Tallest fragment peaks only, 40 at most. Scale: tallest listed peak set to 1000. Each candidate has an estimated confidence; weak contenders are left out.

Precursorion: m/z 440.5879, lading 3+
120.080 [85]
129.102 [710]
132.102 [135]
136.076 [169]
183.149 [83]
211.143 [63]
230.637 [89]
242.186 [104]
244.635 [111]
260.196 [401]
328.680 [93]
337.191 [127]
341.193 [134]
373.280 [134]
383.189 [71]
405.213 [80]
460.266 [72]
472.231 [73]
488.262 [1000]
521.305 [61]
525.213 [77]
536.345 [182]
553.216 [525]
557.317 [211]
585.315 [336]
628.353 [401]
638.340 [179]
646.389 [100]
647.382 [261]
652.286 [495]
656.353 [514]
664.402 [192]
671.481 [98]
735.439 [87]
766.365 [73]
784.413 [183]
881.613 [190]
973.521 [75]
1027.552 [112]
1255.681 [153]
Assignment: SPRFPAQYLKL
Probability: 99%
Modifications: none
Calculated monoisotopic mass: 1318.7398 Da
Precursor mass error: +1.6 ppm
Bonds covered: 8 of 10
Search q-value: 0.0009
Observed mass: 1318.742 Da
Order not fixed by the main ion series: S1-R3
Annotated peaks: 132.102 = y1+ | 260.196 = y2+ | 373.280 = y3+ | 536.345 = y4+ | 664.402 = y5+ | 735.439 = y6+ | 341.193 = b3+ | 488.262 = b4+ | 244.635 = b4++ | 585.315 = b5+ | 656.353 = b6+ | 328.680 = b6++ | 784.413 = b7+ | 242.186 = y2-H2O+ | 647.382 = y5-NH3+ | 638.340 = b6-H2O+ | 460.266 = a4+ | 557.317 = a5+ | 628.353 = a6+ | 405.213 = int(QYL) | 120.080 = imm F | 136.076 = imm Y

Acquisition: The sample was taken from Homo sapiens. Sample details: strain: C1R.B*07:02; material: B-lymphoblastoid cells; genotype: transfected with HLA-B*07:02; treatment: uninfected; extract: HLA class I peptides immunopurified with W6/32 antibody; fraction: pool 6. No enzymatic digestion preceded the measurement of these peptides. Measured on Q Exactive.